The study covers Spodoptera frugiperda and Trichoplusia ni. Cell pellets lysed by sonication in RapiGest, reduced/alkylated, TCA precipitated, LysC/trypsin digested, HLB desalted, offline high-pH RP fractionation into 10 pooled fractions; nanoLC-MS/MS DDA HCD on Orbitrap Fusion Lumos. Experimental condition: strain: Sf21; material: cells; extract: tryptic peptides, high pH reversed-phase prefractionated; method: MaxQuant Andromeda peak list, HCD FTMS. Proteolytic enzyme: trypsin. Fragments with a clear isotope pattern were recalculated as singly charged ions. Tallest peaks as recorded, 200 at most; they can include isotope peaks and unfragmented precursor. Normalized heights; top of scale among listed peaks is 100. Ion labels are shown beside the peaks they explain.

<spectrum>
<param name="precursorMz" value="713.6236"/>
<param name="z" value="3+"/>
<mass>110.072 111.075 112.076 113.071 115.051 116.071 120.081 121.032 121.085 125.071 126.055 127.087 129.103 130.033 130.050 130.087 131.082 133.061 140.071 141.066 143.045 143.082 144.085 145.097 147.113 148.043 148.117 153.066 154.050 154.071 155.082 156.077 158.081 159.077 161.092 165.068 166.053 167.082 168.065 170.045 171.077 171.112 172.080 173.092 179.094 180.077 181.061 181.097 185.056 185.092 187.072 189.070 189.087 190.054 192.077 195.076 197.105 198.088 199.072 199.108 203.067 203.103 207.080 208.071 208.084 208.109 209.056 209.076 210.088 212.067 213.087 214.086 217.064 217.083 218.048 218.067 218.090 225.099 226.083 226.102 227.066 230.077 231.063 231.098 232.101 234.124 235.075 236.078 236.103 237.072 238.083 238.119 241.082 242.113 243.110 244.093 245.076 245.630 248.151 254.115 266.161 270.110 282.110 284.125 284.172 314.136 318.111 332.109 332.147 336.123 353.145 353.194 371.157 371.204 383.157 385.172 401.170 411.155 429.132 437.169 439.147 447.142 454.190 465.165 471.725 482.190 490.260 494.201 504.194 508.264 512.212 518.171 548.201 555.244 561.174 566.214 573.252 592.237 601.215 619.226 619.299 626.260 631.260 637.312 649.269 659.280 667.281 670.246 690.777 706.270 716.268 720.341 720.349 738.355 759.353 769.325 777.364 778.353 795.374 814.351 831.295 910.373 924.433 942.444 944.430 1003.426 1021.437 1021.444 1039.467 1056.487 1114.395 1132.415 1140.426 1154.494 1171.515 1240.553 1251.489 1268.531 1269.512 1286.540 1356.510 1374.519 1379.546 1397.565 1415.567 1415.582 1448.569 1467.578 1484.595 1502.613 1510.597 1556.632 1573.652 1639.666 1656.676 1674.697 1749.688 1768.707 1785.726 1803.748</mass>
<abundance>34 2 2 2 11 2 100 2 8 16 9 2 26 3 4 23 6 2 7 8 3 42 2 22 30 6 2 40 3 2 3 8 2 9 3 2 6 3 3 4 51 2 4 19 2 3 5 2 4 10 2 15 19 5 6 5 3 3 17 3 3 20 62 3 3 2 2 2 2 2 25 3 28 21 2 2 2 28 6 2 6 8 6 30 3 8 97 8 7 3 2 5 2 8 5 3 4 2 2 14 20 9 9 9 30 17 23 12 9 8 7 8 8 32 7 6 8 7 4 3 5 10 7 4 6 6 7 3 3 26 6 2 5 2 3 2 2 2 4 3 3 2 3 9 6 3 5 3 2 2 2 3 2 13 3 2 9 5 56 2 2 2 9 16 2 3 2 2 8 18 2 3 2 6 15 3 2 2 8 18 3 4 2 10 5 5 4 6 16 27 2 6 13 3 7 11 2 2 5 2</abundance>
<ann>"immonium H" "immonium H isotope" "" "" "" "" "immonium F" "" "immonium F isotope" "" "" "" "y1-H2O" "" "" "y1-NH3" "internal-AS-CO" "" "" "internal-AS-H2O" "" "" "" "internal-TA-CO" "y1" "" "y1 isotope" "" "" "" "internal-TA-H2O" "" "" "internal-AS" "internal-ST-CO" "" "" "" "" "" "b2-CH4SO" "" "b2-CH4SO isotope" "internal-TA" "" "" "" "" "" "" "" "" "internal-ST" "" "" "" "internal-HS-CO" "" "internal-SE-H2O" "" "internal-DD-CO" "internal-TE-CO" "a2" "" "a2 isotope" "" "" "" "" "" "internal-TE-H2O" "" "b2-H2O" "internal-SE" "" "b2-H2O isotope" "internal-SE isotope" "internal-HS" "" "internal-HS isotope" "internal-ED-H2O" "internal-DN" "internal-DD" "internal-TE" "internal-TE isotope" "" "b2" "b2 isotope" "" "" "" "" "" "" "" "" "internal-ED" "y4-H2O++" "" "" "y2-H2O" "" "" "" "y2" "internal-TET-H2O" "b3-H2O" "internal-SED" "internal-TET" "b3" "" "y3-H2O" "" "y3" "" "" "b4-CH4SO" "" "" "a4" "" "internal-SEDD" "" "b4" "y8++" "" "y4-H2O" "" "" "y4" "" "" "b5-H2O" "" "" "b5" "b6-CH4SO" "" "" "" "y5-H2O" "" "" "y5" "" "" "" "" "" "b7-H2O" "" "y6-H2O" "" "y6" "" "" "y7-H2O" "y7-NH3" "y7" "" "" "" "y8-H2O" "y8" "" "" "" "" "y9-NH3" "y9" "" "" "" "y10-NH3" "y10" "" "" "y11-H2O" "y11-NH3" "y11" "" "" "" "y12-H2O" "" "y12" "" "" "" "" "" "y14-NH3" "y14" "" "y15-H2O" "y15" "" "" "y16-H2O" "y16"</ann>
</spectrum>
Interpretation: M[Oxidation]STETASEDDNFGTEHSHK [99%]
Chemical formula: C85H127N25O38S
Calculated monoisotopic mass: 2137.8495 Da
Error: -0.2 ppm
Cleavages seen: 16 of 18
Measured neutral mass: 2137.849 Da
Order taken from the database: M1-S2, A6-S7